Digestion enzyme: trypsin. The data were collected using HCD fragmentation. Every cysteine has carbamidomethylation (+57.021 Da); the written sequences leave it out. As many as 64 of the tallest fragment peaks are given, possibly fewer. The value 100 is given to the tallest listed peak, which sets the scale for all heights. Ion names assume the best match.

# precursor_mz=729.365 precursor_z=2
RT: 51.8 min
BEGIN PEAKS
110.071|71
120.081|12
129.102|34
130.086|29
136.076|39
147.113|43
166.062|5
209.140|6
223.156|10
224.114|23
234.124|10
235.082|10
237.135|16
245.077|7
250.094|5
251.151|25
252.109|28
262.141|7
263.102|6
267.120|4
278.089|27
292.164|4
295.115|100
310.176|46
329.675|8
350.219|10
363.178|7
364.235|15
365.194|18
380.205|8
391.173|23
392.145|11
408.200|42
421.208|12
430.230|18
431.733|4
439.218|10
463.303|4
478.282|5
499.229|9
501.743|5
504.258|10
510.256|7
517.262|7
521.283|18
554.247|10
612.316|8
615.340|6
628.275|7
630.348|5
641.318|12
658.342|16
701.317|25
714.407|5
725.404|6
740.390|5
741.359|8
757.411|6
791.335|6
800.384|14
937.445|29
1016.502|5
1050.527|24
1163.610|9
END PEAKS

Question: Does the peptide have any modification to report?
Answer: Yes, it carries carbamylation on the N-terminus.

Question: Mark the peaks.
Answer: 147.113 = y1; 310.176 = y2; 439.218 = y3; 554.247 = y4; 701.317 = y5; 800.384 = y6; 937.445 = y7; 1050.527 = y8; 1163.610 = y9; 295.115 = b2; 408.200 = b3; 521.283 = b4; 658.342 = b5; 329.675 = b5++; 757.411 = b6; 510.256 = b8++; 129.102 = y1-H2O; 130.086 = y1-NH3; 292.164 = y2-H2O; 421.208 = y3-H2O; 278.089 = b2-NH3; 391.173 = b3-NH3; 504.258 = b4-NH3; 641.318 = b5-NH3; 740.390 = b6-NH3; 501.743 = b8-NH3++; 267.120 = a2; 380.205 = a3; 630.348 = a5; 209.140 = internal-HV-CO; 223.156 = internal-HL-CO; 237.135 = internal-HV; 245.077 = internal-DE; 251.151 = internal-HL; 263.102 = internal-FD; 350.219 = internal-LHV; 364.235 = internal-HLL; 392.145 = internal-FDE; 463.303 = internal-LLHV; 499.229 = internal-HVFD; 110.071 = Imm-H; 120.081 = Imm-F; 136.076 = Imm-Y

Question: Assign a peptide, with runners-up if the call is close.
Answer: [+43.0058]-NHLLHVFDEYK (prob. 99%)

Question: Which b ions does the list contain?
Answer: b2, b3, b4, b5, b6 and b8.

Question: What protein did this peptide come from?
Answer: Annexin A4 (ANXA4, P09525), residues 203 to 213.

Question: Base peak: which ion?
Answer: m/z 295.115 represents b2, namely the first 2 residues (NH), charge 1+.

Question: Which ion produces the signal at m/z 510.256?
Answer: m/z 510.256 = b8++; the first 8 residues (NHLLHVFD), charge 2+.